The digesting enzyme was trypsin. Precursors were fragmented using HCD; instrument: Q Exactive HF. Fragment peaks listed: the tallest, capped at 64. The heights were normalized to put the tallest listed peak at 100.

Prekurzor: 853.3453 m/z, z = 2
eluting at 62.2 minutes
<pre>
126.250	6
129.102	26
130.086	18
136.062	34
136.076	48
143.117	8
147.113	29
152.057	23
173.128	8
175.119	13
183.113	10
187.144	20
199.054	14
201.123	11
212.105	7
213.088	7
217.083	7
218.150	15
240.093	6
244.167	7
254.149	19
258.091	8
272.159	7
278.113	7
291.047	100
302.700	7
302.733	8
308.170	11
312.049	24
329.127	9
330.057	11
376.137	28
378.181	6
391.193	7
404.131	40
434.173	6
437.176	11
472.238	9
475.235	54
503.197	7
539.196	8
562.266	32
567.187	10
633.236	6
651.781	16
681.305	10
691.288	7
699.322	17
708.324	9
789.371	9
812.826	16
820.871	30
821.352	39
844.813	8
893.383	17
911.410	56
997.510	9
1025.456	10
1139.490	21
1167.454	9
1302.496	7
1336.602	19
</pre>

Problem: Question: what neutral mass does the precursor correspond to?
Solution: A neutral mass of 1704.676 Da follows from (m/z − 1.00728) × 2.

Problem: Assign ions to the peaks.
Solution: 129.102 y1-H2O+, 130.086 y1-NH3+, 136.076 immonium Y, 147.113 y1+, 201.123 y2-NH3+, 212.105 internal-NP, 213.088 internal-PD, 218.150 y2+, 258.091 internal-PC(+57.02), 278.113 internal-YN, 291.047 b2+, 329.127 internal-PC(+57.02)A, 376.137 a3+, 378.181 y3+, 404.131 b3+, 437.176 internal-PDHS, 475.235 y4+, 503.197 b4-CH4SO+, 562.266 y5+, 651.781 y11++, 699.322 y6+, 708.324 y12++, 911.410 y8+, 1025.456 y9+, 1139.490 y10+, 1167.454 b10-CH4SO+

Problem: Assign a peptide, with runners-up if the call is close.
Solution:
  C(+39.99)M(+15.99)LYNNPDHSPC(+57.02)AK | 0.90

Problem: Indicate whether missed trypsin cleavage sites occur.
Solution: None.

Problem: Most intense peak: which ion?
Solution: m/z 291.047, ion b2+, the first 2 residues (CM), charge 1+.